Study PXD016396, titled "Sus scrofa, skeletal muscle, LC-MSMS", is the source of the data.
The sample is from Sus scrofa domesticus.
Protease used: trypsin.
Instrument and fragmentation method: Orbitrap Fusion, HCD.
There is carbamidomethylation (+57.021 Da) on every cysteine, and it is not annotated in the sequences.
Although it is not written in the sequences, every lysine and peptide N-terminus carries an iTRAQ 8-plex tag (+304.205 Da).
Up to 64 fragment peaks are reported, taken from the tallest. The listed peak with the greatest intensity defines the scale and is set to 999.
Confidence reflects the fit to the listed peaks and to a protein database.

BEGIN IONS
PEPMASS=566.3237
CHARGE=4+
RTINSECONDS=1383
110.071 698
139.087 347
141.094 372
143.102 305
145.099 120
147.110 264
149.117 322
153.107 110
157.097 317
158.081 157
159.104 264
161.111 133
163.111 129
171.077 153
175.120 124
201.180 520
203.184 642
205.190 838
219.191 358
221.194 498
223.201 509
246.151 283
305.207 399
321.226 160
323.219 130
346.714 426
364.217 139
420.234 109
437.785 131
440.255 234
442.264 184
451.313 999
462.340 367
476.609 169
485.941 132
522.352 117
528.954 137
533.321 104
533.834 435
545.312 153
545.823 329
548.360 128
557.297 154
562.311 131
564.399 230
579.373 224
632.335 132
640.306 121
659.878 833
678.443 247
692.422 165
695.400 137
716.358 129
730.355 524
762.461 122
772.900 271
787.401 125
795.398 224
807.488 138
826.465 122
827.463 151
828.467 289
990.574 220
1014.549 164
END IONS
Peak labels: y_1 (451.313), y_2 (564.399), y_3 (678.443), y_4 (807.488), b_1 (442.264), b_2 2+ (437.785), b_4 2+ (545.823), b_4 3+ (364.217), b_6 2+ (659.878), b_6 3+ (440.255), b_7 3+ (485.941), b_8 3+ (528.954), int. KTDL (762.461), imm. H (110.071)
Assignment: HKTDLN[Deamidated]HENLK - 95%
Mass error: -10.6 ppm | Share of listed intensity explained: 26% | Cleavages seen: 8 of 10 | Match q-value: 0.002 | Organism: Sus scrofa | Neutral mass: 2261.266 Da | Stretches of unproven order: T3-D4, L5-N6